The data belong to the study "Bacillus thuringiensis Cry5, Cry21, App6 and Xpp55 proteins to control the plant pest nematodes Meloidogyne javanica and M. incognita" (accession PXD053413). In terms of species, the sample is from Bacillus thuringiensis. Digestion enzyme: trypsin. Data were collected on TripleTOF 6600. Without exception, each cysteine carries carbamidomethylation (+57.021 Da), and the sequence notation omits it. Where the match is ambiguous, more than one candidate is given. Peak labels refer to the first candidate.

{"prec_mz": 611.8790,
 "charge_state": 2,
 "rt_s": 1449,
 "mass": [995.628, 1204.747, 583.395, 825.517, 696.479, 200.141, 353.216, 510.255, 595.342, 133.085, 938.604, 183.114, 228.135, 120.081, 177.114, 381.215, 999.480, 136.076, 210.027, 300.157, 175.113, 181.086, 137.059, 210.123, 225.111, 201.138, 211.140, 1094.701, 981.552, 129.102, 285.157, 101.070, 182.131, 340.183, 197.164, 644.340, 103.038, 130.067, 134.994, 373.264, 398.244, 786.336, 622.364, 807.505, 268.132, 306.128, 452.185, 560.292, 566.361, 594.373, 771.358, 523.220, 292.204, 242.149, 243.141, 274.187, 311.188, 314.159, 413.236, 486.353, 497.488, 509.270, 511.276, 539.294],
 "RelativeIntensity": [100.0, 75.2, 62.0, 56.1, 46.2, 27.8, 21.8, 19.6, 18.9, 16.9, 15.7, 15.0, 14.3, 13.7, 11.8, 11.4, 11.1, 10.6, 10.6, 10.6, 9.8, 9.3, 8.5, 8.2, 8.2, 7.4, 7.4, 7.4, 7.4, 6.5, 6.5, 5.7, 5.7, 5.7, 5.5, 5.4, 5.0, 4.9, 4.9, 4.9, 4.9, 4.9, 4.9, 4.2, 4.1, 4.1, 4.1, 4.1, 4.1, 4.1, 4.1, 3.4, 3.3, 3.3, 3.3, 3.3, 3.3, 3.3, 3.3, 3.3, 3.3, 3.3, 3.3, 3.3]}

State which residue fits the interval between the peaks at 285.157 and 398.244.
The spacing comes out at 113.087. That corresponds to leucine or isoleucine (L/I), residue mass 113.084.

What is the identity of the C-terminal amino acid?
The residue is arginine (R).

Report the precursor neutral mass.
It comes to 1221.743 Da, via (m/z − 1.00728) × 2.

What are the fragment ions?
* 101.07 = a1
* 200.14 = a2
* 210.12 = b2-H2O
* 228.14 = b2
* 268.13 = b3-NH3
* 274.19 = y2
* 285.16 = b3
* 292.20 = y5++
* 300.16 = GLE internal
* 381.22 = b4-NH3
* 398.24 = b4
* 509.27 = b5-H2O
* 510.26 = b5-NH3
* 566.36 = y5-NH3
* 583.40 = y5
* 622.36 = b6-H2O
* 696.48 = y6
* 807.51 = y7-H2O
* 825.52 = y7
* 938.60 = y8
* 995.63 = y9
* 1094.70 = y10

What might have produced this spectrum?
- QVGLELPLVVR (99%)

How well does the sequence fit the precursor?
The calculated m/z is 611.8795, so the error is -0.9 ppm.

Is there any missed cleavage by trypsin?
Zero.